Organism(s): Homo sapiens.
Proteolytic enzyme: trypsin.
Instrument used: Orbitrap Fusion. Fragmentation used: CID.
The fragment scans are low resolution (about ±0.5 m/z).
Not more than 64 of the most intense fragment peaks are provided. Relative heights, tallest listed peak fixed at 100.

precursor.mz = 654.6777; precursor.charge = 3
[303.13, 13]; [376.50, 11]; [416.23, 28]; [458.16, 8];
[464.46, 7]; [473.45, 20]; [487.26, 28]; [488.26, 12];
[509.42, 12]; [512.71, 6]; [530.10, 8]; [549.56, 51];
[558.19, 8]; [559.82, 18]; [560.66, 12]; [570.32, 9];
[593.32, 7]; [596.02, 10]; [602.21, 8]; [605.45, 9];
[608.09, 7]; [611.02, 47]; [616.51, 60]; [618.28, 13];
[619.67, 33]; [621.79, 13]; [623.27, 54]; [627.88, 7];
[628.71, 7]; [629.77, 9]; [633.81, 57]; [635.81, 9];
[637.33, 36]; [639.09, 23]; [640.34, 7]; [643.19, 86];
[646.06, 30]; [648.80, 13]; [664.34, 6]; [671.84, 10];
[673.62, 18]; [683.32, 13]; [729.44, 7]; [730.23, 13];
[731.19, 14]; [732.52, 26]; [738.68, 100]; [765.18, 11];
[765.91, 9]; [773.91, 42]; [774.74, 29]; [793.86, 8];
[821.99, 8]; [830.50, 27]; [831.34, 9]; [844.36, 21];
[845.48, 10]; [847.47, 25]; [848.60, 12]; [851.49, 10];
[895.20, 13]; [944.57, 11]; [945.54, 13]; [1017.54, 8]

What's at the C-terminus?
R = arginine.

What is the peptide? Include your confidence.
[TMT6plex]-ETGVDLTK[Acetyl]DNMALQR - confident, 99%

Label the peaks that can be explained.
738.68 (b11^2) | 616.51 (y10^2 or b4) | 549.56 (b8-H2O^2) | 773.91 (b12^2) | 416.23 (y3) | 487.26 (y4) | 830.50 (b13^2) | 732.52 (y6) | 847.47 (y7) | 844.36 (b6) | 473.45 (b7^2) | 559.82 (y9^2) | 731.19 (b5) | 945.54 (b7) | 303.13 (y2) | 648.80 (precursor-H2O^3) | 618.28 (y5) | 848.60 (y7 M+1) | 488.26 (y4 M+1) | 509.42 (y8^2) | 845.48 (b6 M+1) | 1017.54 (y8) | 558.19 (b8^2) | 464.46 (b7-H2O^2) | 729.44 (b11-H2O^2)